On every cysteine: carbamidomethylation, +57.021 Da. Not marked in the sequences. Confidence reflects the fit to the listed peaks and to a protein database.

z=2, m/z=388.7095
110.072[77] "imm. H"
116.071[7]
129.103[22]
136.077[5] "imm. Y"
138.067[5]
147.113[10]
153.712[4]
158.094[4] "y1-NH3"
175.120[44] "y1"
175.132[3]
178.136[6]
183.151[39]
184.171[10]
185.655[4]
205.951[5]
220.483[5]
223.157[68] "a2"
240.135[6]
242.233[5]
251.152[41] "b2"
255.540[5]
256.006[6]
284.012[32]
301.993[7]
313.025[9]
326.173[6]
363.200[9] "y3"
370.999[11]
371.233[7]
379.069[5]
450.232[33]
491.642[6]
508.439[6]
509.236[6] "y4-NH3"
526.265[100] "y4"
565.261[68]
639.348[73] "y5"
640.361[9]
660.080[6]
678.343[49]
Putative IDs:
* HLYSTR: 90%
Elemental formula: C34H53N11O10
Monoisotopic mass: 775.3977 Da
Intensity explained: 52%
Source protein: Large ribosomal subunit protein uL18m (MRPL18, Q9H0U6)
Protein positions: 115-120
Taxon: Homo sapiens
Measured neutral mass: 775.404 Da

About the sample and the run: The sample comes from Homo sapiens. Enzymatic digestion was performed using trypsin. Precursors were fragmented using HCD.